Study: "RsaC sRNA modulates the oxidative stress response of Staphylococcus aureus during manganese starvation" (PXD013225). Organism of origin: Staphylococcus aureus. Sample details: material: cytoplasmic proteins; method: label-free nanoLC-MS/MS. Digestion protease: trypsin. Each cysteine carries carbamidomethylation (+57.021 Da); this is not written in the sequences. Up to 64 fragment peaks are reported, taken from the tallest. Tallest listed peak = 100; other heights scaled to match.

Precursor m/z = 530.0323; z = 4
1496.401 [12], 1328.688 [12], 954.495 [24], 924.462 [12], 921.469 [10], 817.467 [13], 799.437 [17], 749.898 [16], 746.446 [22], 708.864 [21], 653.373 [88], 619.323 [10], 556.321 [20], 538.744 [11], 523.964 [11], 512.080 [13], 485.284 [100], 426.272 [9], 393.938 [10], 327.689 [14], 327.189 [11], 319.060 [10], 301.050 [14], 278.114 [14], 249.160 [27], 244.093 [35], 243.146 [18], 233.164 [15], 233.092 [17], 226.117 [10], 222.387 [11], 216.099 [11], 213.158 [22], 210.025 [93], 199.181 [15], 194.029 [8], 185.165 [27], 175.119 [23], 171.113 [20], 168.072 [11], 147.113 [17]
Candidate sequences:
1. YNKLQEHAIVMHPAPVNR, 0.90
Modified residues: none | Chemical formula: C94H149N29O25S | Theoretical neutral mass: 2116.1000 Da | Error: +0.0 ppm | Bonds covered: 6 of 17 | Precursor neutral mass: 2116.100 Da | Order not fixed by the main ion series: Y1-N2, K3-V10, M11-H12, P15-N17
Peak identities: 485.284 (y4), 653.373 (y6), 175.119 (y1), 556.321 (y5), 243.146 (y4++), 278.114 (b2), 327.189 (y6++), 921.469 (y8)